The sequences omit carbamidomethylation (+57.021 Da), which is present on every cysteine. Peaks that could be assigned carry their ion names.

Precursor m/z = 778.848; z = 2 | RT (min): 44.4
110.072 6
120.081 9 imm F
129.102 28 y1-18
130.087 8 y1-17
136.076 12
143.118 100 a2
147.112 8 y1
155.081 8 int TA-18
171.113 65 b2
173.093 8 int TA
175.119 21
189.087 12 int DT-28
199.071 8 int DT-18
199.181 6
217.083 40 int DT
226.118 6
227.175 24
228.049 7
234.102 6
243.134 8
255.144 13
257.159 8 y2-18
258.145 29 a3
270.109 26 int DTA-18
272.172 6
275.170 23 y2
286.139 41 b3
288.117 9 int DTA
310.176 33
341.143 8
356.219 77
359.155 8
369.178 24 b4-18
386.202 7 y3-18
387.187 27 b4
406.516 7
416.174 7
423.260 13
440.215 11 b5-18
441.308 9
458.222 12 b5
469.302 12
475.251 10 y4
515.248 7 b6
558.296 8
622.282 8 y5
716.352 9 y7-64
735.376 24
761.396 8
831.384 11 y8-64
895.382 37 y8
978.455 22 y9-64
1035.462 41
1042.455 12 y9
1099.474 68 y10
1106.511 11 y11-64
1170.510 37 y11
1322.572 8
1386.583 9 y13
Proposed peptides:
1. AVDTAGFDSAM[+15.9949]AEQK (99%)
Elemental formula: C64H101N17O26S
Monoisotopic mass: 1555.6824 Da

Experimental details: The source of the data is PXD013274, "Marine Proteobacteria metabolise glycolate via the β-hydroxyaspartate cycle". Organism of origin: Paracoccus denitrificans PD1222. The study asks how marine Proteobacteria assimilate glyoxylate derived from glycolate, and proposes the β-hydroxyaspartate cycle. The proteome of Paracoccus denitrificans grown on glycolate was compared with growth on succinate, with four replicate cultures per carbon source. Sample conditions: strain: PD1222; material: cells; time: mid-exponential phase; extract: SDS lysate, tryptic peptides (SP3). Enzymatic digestion was performed using trypsin. The spectra were recorded on Q Exactive.